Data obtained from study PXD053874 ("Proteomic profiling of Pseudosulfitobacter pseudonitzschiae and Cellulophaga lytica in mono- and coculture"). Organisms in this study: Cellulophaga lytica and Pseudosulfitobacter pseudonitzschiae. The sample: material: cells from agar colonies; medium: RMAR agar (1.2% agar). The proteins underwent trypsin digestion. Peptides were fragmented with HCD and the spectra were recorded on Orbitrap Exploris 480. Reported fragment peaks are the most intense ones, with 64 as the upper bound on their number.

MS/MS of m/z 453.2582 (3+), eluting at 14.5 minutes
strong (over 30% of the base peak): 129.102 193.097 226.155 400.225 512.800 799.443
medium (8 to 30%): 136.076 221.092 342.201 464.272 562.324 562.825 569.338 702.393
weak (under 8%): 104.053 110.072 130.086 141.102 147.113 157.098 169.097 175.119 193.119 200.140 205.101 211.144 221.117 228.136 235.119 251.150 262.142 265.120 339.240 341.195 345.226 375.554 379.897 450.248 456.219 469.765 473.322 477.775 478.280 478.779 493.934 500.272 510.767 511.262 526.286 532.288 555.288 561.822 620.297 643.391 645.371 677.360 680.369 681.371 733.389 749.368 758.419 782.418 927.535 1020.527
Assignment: GYIPKPGGDKIGR (firm)
PTMs: none
Chemical formula: C61H100N18O17
Calculated mass: 1356.7514 Da
Precursor mass error: +1.0 ppm
Bonds covered: 9 of 12
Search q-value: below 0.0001
Source protein: UDP-N-acetylglucosamine 1-carboxyvinyltransferase (murA, F0REH6)
Residues: 113-125
Taxon: Cellulophaga lytica
Precursor neutral mass: 1356.753 Da
Assignments: 175.119 = y1; 345.226 = y3; 473.322 = y4; 645.371 = y6; 702.393 = y7; 799.443 = y8; 400.225 = y8 2+; 927.535 = y9; 464.272 = y9 2+; 512.800 = y10 2+; 342.201 = y10 3+; 569.338 = y11 2+; 379.897 = y11 3+; 221.092 = b2; 782.418 = y8-NH3; 193.097 = a2; 211.144 = int(IP); 226.155 = int(PK); 339.240 = int(IPK); 136.076 = immonium Y
Likely also present: SKPHLNIGTIGHVDHGK/4 at m/z 453.25, with 147.113 = y1; 341.195 = y3; 450.248 = b4; 456.219 = y4; 555.288 = y5; 749.368 = y7; 1020.527 = y10